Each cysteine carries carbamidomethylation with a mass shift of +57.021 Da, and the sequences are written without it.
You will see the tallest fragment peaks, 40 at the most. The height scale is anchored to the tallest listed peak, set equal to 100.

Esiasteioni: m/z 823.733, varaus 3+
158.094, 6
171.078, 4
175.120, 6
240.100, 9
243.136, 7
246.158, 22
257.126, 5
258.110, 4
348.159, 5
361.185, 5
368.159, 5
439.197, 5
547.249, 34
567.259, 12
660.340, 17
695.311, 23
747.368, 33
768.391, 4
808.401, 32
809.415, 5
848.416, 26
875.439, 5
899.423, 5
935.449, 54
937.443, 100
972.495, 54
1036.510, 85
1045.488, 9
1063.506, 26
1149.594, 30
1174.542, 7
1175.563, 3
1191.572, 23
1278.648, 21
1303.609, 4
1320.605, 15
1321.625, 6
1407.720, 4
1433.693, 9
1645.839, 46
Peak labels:
y1	175.120
y2	246.158
y3	361.185
y5	547.249
y6	660.340
y7	747.368
y8	848.416
y9	935.449
y10	1063.506
y11	1191.572
y12	1320.605
y13	1433.693
b3	368.159
b4	439.197
b5	567.259
b6	695.311
b6++	348.159
b7	808.401
b8	937.443
b9	1036.510
b10	1149.594
b11	1278.648
y1-NH3	158.094
y10-H2O	1045.488
y11-NH3	1174.542
internal EQ-H2O	240.100
internal LE	243.136
internal QQ	257.126
internal EQ	258.110
Best match: HETAQQLEVLEQQSTSLGQ[+0.9840]DAR - secure, 98%
Modifications: deamidation on Q19; Elemental formula: C101H165N31O41; Share of listed intensity explained: 82%; Bonds covered: 18 of 21; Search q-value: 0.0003; Protein's organism: Homo sapiens; Measured neutral mass: 2468.177 Da; Order taken from the database: H1-T3, G18-Q19

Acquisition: Sample origin: Homo sapiens. The sample: material: laser-microdissected glomeruli (FFPE kidney biopsy); clinical group: dense deposit disease. enzyme=trypsin.